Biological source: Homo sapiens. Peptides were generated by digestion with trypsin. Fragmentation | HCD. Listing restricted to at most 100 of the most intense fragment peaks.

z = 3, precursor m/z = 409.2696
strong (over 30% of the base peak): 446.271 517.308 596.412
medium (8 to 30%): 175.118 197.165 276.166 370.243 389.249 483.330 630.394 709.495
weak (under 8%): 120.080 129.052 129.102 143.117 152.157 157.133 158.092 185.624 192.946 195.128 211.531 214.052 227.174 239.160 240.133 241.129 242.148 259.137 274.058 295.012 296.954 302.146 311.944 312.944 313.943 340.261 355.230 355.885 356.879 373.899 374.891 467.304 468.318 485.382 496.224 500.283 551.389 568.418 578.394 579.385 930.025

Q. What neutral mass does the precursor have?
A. The neutral mass is 1224.787 Da, from (m/z − 1.00728) × 3.

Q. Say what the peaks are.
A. 175.118 -> y1 +R, 276.166 -> y2 +T, 389.249 -> y3 +L, 195.128 -> y3++, 446.271 -> y4 +G, 517.308 -> y5 +A, 630.394 -> y6 +I, 370.243 -> b3 +KQL, 185.624 -> b3++, 483.330 -> b4 +L, 596.412 -> b5 +L, 709.495 -> b6 +I, 158.092 -> y1-NH3, 259.137 -> y2-NH3, 500.283 -> y5-NH3, 240.133 -> b2-NH3, 120.080 -> b2-H2O++, 579.385 -> b5-NH3, 467.304 -> b9-NH3++, 568.418 -> a5, 227.174 -> internal LL, 242.148 -> internal QL, 340.261 -> internal LLL, 355.230 -> internal QLL, 468.318 -> internal QLLL

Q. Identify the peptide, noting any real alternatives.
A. KQLLLIAGLTR
Conf.: firm
Other candidates: -

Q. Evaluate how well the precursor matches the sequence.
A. The error is -3.9 ppm, given a calculated m/z of 409.2712.

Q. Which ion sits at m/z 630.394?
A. At m/z 630.394: y6, corresponding to the last 6 residues (IAGLTR), charge 1+.